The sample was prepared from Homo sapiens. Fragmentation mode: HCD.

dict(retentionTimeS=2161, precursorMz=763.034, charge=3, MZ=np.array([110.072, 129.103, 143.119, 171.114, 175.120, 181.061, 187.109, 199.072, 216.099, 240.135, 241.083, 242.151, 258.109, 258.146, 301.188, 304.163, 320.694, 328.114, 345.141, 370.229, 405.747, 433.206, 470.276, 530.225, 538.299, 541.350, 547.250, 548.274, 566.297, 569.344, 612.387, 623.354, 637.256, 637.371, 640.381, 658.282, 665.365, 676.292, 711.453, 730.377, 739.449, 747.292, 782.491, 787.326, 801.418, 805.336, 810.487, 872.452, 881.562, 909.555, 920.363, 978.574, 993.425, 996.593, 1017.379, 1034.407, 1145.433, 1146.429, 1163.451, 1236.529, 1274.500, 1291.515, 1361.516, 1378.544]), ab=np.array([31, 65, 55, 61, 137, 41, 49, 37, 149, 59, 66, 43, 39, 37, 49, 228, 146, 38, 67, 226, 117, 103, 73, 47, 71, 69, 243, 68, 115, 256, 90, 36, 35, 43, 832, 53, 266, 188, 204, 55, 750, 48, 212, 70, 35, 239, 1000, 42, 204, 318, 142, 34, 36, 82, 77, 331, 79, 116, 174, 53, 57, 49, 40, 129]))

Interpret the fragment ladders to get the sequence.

In neutral form, the 3+ precursor at m/z 763.034 has a mass of 2286.080 Da.

From a start of water plus a proton (19.018), the y ions read from the C-terminal end:
y1 175.120: +156.102 = R
y2 304.163: +129.043 = E
y3 433.206: +129.043 = E
y4 547.250: +114.044 = N
y5 676.292: +129.042 = E
y6 805.336: +129.044 = E
y7 920.363: +115.027 = D
y8 1034.407: +114.044 = N
y9 1163.451: +129.044 = E
y10 1291.515: +128.064 = Q
y11 1378.544: +87.029 = S
Beyond the last y ion, up to the whole peptide (MH+): 908.54 = a gap that this step does not resolve

Here is the b series, read from the N-terminus and starting from a proton (1.007):
b? 470.276: +469.269 = a gap that this step does not resolve
b? 569.344: +99.068 = V
b? 640.381: +71.037 = A
b? 739.449: +99.068 = V
b? 810.487: +71.038 = A
b? 909.555: +99.068 = V
b? 996.593: +87.038 = S

Together the steps give [469.269]VAVAVSQENDEENEER, with each open stretch written as its mass.

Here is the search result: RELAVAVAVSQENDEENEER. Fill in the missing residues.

469.269 Da is RELA, whose residues add up to 469.265.
Whole peptide: calculated 2286.072 Da, measured 2286.080.

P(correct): 99%
Peak annotations: AV-28 internal = 143.12; AV internal = 171.11; y1 = 175.12; VS internal = 187.11; SQ internal = 216.10; AVS-18 internal = 240.14; AVA internal = 242.15; QE internal = 258.11; AVS internal = 258.15; y2 = 304.16; b6(2+) = 320.69; SQE internal = 345.14; b7(2+) = 370.23; b8(2+) = 405.75; y3 = 433.21; b4 = 470.28; y4-17 = 530.23; a5 = 541.35; y4 = 547.25; b5 = 569.34; a6 = 612.39; b6-17 = 623.35; y10-18(2+) = 637.26; b6 = 640.38; y5-18 = 658.28; y5 = 676.29; a7 = 711.45; b7 = 739.45; a8 = 782.49; y6-18 = 787.33; y6 = 805.34; b8 = 810.49; a9 = 881.56; b9 = 909.56; y7 = 920.36; b10-18 = 978.57; b10 = 996.59; y8-17 = 1017.38; y8 = 1034.41; y9-18 = 1145.43; y9-17 = 1146.43; y9 = 1163.45; y10 = 1291.52; y11-17 = 1361.52; y11 = 1378.54